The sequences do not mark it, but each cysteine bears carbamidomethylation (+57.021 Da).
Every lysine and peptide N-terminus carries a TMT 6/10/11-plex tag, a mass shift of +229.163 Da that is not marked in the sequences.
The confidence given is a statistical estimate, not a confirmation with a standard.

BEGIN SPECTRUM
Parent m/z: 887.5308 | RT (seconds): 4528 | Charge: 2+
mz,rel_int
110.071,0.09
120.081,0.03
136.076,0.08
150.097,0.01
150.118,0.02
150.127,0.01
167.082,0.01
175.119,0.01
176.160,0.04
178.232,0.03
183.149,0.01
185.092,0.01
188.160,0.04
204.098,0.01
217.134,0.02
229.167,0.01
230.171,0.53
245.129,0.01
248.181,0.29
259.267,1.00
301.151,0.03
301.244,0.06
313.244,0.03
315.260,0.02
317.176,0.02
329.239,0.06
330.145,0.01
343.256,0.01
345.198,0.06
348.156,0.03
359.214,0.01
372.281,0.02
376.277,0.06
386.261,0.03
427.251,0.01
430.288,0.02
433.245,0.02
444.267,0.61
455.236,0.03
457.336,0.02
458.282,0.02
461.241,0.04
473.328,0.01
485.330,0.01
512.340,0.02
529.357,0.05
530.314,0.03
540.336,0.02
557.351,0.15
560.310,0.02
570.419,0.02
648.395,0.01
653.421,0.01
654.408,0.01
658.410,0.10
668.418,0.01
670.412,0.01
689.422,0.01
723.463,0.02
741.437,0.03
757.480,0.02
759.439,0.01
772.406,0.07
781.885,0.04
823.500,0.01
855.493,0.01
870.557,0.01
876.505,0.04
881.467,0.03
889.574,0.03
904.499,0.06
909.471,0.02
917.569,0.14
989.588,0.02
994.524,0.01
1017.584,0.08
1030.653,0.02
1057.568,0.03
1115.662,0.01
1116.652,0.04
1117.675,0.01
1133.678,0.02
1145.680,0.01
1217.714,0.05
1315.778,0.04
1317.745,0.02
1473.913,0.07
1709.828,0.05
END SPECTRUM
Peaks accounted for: 204.10 y2+, 301.15 y3+, 658.41 y4+, 757.48 y5+, 870.56 y6+, 1217.71 y9+, 329.24 b1+, 444.27 b2+, 557.35 b3+, 654.41 b4+, 741.44 b5+, 904.50 b6+, 1017.58 b7+, 1116.65 b8+, 1473.91 b9+, 301.24 a1+, 529.36 a3+, 876.51 a6+, 989.59 a7+, 330.15 int. PSY-H2O, 348.16 int. PSY, 461.24 int. IPSY, 512.34 int. KPG, 560.31 int. PSYLV, 570.42 int. LVK, 917.57 int. PSYLVK, 136.08 Y immonium, 230.17 whole tag
Assignment: VDIPSYLVKPGQ
How sure: firm
Formula: C77[13C]8H138N16[15N]2O22
Precursor mass error: +1.6 ppm
Intensity explained: 47%
Cleavages seen: 10 of 11
From protein: Small ribosomal subunit protein uS4 (rpsD, P21466)
Position in protein: 126-137
Measured neutral mass: 1773.047 Da
Specificity: one end was not made by the enzyme
Order not shown by the fragments: G11-Q12

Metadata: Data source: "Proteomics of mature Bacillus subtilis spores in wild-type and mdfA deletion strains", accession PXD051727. Source organism: Bacillus subtilis PY79. The sample: strain: PY79; material: mature spores; extract: high pH reversed-phase peptide fraction; fraction: 6. Digestion of the proteins employed trypsin. Instrument for these spectra: Orbitrap Fusion.